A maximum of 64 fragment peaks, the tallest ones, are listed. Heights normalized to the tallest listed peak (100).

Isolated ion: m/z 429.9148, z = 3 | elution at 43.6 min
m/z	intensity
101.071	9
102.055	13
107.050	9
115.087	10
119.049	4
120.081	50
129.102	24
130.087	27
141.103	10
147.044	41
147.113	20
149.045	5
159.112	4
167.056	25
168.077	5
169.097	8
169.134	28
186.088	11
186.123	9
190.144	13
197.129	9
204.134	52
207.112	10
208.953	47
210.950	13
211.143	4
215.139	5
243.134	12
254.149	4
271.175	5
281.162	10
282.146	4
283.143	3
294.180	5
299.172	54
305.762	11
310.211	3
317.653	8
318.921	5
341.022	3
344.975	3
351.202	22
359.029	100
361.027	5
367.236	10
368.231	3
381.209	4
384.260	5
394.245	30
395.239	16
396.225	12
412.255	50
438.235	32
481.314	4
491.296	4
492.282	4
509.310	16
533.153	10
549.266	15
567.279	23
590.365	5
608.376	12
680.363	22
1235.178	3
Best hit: QGLLPVLE(cam)SFK
Confidence: 50%
Close rivals: none close
Neutral mass: 1286.723 Da
Fragment annotation: 101.071 a1; 120.081 imm. F; 129.102 y1-18; 130.087 y1-17; 147.113 y1; 168.077 b2-18; 186.088 b2; 271.175 a3; 281.162 b3-18; 282.146 b3-17; 294.180 y2; 299.172 b3; 310.211 int LPV; 381.209 y3; 384.260 a4; 394.245 b4-18; 412.255 b4; 481.314 a5; 491.296 b5-18; 492.282 b5-17; 509.310 b5; 549.266 y4-18; 567.279 y4; 590.365 b6-18; 608.376 b6; 680.363 y5

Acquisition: Organism(s): Homo sapiens. Experimental condition: material: HDL from plasma; clinical group: hemodialysis, non-diabetic. Cleavage enzyme: trypsin. Data acquired on Q Exactive.